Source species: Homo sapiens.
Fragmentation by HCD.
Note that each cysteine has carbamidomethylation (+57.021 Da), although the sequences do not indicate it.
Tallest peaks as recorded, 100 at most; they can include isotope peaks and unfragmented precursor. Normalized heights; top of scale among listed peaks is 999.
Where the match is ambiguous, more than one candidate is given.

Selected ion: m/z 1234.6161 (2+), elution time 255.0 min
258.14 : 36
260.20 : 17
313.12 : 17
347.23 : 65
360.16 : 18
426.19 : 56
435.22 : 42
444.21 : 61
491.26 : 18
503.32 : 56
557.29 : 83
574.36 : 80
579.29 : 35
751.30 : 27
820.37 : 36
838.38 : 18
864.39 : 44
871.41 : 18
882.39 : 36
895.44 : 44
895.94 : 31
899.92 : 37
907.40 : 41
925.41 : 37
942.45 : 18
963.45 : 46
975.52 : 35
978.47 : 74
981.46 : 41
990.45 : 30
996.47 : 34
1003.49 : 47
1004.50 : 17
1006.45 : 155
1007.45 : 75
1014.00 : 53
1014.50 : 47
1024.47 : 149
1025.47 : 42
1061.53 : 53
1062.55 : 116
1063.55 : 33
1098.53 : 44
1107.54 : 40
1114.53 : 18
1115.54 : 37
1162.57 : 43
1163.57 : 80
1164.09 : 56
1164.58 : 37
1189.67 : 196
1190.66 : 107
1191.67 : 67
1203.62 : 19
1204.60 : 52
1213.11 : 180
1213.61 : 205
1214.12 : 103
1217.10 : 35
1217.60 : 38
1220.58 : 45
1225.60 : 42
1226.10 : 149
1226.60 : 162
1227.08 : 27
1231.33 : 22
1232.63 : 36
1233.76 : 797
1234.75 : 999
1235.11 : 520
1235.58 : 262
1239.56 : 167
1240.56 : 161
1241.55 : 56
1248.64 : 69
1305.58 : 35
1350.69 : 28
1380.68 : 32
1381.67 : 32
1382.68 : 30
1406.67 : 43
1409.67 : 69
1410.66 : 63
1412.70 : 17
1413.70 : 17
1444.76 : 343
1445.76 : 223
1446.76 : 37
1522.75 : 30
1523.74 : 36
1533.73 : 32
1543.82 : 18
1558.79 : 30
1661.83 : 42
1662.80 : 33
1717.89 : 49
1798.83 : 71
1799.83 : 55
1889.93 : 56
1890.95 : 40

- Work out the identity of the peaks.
  260.20: y2; 347.23: y3; 503.32: y5; 574.36: y6; 579.29: b5; 820.37: b8-H2O; 838.38: b8; 907.40: b9-H2O; 925.41: b9; 975.52: y10; 996.47: a10; 1006.45: b10-H2O; 1007.45: b10-H2O isotope; 1014.00: y20^2; 1014.50: y20^2 isotope; 1024.47: b10; 1025.47: b10 isotope; 1062.55: y11; 1063.55: y11 isotope; 1098.53: y22-NH3^2; 1163.57: y23^2; 1220.58: b12; 1225.60: p-H2O^2; 1226.10: p-NH3^2; 1226.60: p-NH3^2 isotope; 1248.64: y12; 1406.67: b13; 1444.76: y14; 1445.76: y14 isotope; 1446.76: y14 2nd isotope; 1543.82: y15; 1717.89: y17; 1889.93: y19; 1890.95: y19 isotope

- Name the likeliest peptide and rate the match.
  [+43.0058]-VLGEHGDSSVPVWSGMNVAGVSLK (0.99)

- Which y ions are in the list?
  y2, y3, y5, y6, y10, y11, y12, y14, y15, y17, y19, y20 and y23.